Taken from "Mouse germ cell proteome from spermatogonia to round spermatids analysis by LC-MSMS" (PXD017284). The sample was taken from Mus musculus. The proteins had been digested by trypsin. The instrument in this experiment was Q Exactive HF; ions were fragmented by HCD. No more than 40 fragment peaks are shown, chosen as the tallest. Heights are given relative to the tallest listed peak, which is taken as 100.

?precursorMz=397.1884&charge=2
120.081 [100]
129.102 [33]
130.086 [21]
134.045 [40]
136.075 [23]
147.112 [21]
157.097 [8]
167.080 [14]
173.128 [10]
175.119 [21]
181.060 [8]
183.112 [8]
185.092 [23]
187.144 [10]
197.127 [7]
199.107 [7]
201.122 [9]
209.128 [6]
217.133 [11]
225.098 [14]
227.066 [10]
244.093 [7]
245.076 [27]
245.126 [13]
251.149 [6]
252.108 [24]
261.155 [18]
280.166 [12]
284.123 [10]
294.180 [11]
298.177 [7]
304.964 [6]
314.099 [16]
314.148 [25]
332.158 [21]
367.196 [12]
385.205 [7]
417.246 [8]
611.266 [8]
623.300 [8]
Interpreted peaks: 120.081: imm. F | 134.045: y1 | 245.076: y2-NH3 | 314.148: b3-H2O | 332.158: b3 | 245.126: b2 | 280.166: int PSI-H2O | 217.133: a2 | 244.093: y2-H2O | 385.205: int PSIS | 298.177: int PSI
Rank 1: FPSISQD - moderate